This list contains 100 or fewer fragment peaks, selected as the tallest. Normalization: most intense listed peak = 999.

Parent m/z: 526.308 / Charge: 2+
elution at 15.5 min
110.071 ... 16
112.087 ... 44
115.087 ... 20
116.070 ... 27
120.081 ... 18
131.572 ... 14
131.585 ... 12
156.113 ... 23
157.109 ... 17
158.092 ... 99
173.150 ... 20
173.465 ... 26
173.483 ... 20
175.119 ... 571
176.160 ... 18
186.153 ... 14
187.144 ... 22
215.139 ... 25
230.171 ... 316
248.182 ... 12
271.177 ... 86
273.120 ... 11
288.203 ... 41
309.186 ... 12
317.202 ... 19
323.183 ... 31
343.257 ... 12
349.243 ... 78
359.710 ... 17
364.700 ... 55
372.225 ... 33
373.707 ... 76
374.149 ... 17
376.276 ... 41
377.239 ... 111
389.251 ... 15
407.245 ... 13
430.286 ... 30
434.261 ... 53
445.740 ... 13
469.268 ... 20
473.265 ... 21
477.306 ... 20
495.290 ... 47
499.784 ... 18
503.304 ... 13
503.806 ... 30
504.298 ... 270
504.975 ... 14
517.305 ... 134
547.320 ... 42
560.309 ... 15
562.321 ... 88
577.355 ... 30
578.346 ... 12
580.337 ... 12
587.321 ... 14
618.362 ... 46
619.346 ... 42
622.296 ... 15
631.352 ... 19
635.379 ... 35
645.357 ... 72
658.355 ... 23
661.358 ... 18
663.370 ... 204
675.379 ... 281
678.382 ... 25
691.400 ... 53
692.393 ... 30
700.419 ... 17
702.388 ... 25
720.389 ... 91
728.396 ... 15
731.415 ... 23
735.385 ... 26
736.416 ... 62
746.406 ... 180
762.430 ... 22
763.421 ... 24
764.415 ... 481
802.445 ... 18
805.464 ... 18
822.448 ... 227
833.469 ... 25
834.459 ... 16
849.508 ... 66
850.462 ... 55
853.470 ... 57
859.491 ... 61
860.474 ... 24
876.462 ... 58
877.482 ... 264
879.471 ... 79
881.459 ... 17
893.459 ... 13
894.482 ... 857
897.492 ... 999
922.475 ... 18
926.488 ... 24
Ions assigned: 175.119 [y1 +R], 288.203 [y2 +L], 389.251 [y3 +T], 547.320 [y5 +GT], 618.362 [y6 +A], 675.379 [y7 +G], 377.239 [b1 +[+229.1629]-F], 434.261 [b2 +G], 562.321 [b4 +AG], 663.370 [b5 +T], 764.415 [b6 +T], 157.109 [y1-H2O], 158.092 [y1-NH3], 271.177 [y2-NH3], 372.225 [y3-NH3], 658.355 [y7-NH3], 645.357 [b5-H2O], 746.406 [b6-H2O], 859.491 [b7-H2O], 349.243 [a1], 477.306 [a3], 736.416 [a6], 517.305 [prec-H2O++], 112.087 [Imm-R-NH3], 120.081 [Imm-F], 230.171 [whole tag]
Shortlist: {"[+229.1629]-FGAGTTLR": 0.99}
Modified residues: a TMT 6/10/11-plex tag on the N-terminus
Calculated monoisotopic mass: 1050.6025 Da
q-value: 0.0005
Protein match: Peptidase S8/S53 domain-containing protein (CHLRE_16g685250v5, A0A2K3CUS3)
Neutral mass: 1050.601 Da
Likely co-fragmented peptide: [+229.1629]-SLFNADR [z=2] - 430.286 [b2], 577.355 [b3], 622.296 [y5], 691.400 [b4], 735.385 [y6]

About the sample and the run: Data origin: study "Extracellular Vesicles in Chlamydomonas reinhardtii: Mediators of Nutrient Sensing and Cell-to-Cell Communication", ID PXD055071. The sample analysed here came from Chlamydomonas reinhardtii. Sample conditions: material: extracellular vesicles from culture medium. enzyme=trypsin. The measurements used Orbitrap Fusion as the mass spectrometer and HCD for fragmentation.